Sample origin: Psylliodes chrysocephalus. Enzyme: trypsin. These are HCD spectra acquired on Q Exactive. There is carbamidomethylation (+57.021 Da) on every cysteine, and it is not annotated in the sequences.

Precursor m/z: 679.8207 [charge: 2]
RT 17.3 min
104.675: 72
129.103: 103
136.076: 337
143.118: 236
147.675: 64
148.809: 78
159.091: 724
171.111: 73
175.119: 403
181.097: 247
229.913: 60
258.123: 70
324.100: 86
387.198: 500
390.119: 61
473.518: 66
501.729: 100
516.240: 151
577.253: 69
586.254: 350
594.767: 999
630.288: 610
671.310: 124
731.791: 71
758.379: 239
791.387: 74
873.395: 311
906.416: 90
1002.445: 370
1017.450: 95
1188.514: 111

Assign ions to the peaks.
m/z 175.119: y1
m/z 387.198: y3
m/z 516.240: y4
m/z 758.379: y6
m/z 873.395: y7
m/z 1002.445: y8
m/z 501.729: y8++
m/z 1188.514: y9
m/z 594.767: y9++
m/z 630.288: y10++
m/z 171.111: b2
m/z 586.254: y9-NH3++
m/z 143.118: a2
m/z 671.310: parent-NH3++
m/z 258.123: int(AW)
m/z 159.091: imm(W)

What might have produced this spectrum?
  VAWEDNKEPDR [99%]

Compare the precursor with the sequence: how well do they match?
With a calculated m/z of 679.8204, the error comes to +0.4 ppm.